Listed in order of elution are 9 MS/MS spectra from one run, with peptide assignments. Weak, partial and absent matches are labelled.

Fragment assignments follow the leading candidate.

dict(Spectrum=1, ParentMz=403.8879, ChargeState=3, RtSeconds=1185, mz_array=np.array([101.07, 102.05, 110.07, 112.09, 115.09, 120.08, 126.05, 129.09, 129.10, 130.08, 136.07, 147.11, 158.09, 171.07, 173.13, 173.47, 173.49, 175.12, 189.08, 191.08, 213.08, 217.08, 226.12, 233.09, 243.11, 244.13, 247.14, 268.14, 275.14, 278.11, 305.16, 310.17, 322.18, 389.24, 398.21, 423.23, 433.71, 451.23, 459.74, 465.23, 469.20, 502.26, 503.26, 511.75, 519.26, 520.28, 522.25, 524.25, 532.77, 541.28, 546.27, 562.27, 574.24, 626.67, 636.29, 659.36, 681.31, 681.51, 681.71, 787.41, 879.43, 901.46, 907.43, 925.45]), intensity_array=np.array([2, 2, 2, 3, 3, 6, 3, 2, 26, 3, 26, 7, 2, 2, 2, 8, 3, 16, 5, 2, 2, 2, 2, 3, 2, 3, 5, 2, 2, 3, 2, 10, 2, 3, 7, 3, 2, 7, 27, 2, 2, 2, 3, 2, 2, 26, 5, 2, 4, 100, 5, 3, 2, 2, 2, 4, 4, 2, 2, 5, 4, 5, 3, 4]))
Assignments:
ion	m/z
y1	175.12
y2	322.18
y3	423.23
y4	520.28
y7(2+)	459.74
y8(2+)	541.28
b6	787.41
y1-17	158.09
y2-17	305.16
y4-17	503.26
y5-17	659.36
y7-17	901.46
y7-17(2+)	451.23
y8-17(2+)	532.77
b2-17	275.14
precursor-17(3+)	398.21
int(NQ)	243.11
int(YN)	278.11
int(YNQR)	562.27
imm Q	101.07
imm R-17	112.09
imm F	120.08
imm Y	136.07
Call: KYNQRPTFR
ID confidence: 99%

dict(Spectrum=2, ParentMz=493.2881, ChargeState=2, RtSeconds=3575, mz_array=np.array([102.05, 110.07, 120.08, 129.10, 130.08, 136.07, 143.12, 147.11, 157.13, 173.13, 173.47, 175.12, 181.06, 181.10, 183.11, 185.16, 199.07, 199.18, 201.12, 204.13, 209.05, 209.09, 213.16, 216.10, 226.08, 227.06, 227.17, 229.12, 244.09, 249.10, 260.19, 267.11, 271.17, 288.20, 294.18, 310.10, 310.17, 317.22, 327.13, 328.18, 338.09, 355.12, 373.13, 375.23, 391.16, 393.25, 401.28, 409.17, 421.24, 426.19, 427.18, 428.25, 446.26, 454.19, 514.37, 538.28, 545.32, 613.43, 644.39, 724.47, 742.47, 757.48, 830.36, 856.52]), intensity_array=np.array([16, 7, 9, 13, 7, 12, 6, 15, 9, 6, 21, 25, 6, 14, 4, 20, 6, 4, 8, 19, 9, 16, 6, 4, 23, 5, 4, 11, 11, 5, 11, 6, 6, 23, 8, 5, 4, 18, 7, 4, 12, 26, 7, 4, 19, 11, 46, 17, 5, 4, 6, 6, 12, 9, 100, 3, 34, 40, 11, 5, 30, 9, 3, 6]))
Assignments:
ion	m/z
y1	175.12
y2	288.20
y3	401.28
y4	514.37
y5	613.43
y6	742.47
y7	856.52
b2	244.09
b3	373.13
y2-17	271.17
y6-18	724.47
b2-18	226.08
b2-17	227.06
b3-18	355.12
b4-18	454.19
a1	102.05
a2	216.10
int(VL-28)	185.16
int(LL-28)	199.18
int(EV-28)	201.12
int(VL)	213.16
int(LL)	227.17
int(EV)	229.12
Call: ENEVLLLR
ID confidence: 99%

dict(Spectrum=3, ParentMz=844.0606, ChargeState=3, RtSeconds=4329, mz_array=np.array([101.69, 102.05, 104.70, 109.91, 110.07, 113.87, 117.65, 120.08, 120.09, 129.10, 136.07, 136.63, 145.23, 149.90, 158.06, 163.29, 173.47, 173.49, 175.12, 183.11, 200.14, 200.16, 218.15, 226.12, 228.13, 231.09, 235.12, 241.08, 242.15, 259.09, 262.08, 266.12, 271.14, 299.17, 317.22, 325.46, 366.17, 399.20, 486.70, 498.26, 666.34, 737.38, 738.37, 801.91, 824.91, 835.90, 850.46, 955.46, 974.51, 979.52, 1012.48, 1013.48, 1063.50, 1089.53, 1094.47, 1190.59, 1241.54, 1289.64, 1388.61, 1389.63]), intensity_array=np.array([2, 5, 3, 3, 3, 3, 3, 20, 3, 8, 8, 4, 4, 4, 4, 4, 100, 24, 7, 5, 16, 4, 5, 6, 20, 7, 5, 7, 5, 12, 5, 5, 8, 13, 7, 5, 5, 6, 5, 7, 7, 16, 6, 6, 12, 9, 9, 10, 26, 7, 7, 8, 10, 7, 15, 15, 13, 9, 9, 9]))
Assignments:
ion	m/z
y2	218.15
y3	317.22
y6	666.34
y7	737.38
y8	850.46
y9	979.52
y15(2+)	824.91
y17(2+)	955.46
y18(2+)	1012.48
b2	259.09
y1-18	129.10
y2-18	200.14
b2-18	241.08
a1	102.05
a2	231.09
imm F	120.08
imm Y	136.07
Call: EEFTNTC(cam)PSDKEIEIAYADVAK
ID confidence: 90%

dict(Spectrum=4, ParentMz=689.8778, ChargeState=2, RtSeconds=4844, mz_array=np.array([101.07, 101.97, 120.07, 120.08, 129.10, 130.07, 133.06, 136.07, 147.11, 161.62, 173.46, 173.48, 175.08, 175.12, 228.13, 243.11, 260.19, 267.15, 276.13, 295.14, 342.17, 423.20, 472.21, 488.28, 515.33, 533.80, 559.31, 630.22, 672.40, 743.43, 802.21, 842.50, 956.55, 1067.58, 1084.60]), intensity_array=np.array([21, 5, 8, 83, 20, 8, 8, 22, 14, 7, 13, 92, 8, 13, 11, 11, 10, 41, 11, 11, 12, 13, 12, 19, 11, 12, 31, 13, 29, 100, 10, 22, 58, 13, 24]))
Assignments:
ion	m/z
y1	175.12
y4	488.28
y5	559.31
y6	672.40
y7	743.43
y8	842.50
y9	956.55
y10	1084.60
b2	295.14
b3	423.20
y10-17	1067.58
y10-18(2+)	533.80
a2	267.15
int(QN)	243.11
int(QNV)	342.17
imm Q	101.07
imm F	120.08
Call: FFQNVALALAER
ID confidence: 99%

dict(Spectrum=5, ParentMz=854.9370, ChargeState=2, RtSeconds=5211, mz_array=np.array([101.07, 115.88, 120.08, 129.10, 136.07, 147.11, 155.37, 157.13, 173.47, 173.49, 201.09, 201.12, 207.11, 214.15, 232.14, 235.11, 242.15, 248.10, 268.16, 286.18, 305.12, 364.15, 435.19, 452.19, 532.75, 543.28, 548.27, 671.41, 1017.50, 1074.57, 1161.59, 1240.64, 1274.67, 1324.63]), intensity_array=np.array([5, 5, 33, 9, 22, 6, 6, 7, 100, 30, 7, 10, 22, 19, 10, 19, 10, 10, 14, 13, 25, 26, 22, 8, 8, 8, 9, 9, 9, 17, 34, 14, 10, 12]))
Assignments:
ion	m/z
y1	147.11
y10	1074.57
y11	1161.59
y12	1274.67
b2	235.11
b3	364.15
b4	435.19
b5	548.27
y1-18	129.10
a2	207.11
imm Y	136.07
Call: AYEAISGTEILDAIDK
ID confidence: 90%

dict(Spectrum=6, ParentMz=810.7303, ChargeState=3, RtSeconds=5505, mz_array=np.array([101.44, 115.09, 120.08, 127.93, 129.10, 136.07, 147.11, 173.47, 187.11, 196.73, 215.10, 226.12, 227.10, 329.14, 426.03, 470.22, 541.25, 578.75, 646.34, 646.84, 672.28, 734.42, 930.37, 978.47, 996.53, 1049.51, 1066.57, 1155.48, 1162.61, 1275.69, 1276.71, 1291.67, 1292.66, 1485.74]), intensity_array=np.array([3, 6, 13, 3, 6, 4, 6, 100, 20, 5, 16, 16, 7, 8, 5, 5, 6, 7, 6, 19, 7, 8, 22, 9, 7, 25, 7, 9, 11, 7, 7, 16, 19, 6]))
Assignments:
ion	m/z
y1	147.11
y6	734.42
y8	978.47
y9	1049.51
y10	1162.61
y11	1275.69
b5	470.22
b6	541.25
b7	672.28
b9	930.37
b11	1155.48
y1-18	129.10
imm F	120.08
Call: GGHFAAMEEPQLLAEDVQNFVK
ID confidence: 90%

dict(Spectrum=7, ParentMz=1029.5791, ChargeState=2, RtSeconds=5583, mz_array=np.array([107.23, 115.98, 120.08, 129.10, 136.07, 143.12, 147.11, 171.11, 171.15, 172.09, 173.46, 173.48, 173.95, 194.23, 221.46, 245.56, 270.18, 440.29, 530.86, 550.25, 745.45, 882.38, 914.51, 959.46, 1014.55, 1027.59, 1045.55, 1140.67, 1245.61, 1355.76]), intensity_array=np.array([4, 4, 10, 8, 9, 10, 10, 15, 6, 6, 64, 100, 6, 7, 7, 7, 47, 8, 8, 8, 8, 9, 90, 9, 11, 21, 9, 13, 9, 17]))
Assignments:
ion	m/z
y1	147.11
y8	914.51
y9	1027.59
y10	1140.67
y12	1355.76
b2	171.11
b3	270.18
y1-18	129.10
a2	143.12
imm Y	136.07
Call: GIVVGGGYSQIIPLEEVSLK
ID confidence: 90%

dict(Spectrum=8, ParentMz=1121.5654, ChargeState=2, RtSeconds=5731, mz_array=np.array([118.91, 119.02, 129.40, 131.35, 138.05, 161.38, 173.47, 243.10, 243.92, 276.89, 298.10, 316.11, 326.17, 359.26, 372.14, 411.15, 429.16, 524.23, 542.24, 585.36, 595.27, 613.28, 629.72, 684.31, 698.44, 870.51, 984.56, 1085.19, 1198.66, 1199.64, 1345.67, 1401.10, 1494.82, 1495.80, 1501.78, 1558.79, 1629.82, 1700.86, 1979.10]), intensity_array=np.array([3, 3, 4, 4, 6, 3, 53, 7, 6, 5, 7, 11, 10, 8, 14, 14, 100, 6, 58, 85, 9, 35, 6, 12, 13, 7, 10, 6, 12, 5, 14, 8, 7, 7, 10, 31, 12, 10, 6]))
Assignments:
ion	m/z
y3	359.26
y5	585.36
y6	698.44
y8	870.51
y9	984.56
y11	1198.66
y12	1345.67
y14	1501.78
y15	1558.79
y16	1629.82
y17	1700.86
b2	243.10
b3	372.14
b4	429.16
b5	542.24
b6	613.28
b7	684.31
b4-18	411.15
b5-18	524.23
b6-18	595.27
int(EEG-18)	298.10
int(EEG)	316.11
int(PEV)	326.17
Call: (ac)-AEEGIAAGGVM(ox)DVNTALPEVLK
ID confidence: 99%

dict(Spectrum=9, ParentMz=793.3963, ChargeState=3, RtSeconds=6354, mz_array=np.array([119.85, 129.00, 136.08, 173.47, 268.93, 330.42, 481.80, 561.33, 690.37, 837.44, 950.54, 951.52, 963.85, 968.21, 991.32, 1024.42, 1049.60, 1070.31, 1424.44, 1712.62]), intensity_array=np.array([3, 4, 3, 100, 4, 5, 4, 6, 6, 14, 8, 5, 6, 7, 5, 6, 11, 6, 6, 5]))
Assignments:
ion	m/z
y5	561.33
y6	690.37
y7	837.44
y9	1049.60
Call: EDAEDQTAADLAVVLFETATLR
ID confidence: 60%

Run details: Organism(s): Labeo rohita. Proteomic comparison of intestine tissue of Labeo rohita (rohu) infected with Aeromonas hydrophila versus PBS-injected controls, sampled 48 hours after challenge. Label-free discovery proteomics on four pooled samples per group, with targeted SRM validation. The protein sample was treated with trypsin for digestion. Recorded with HCD fragmentation (instrument: Orbitrap Fusion).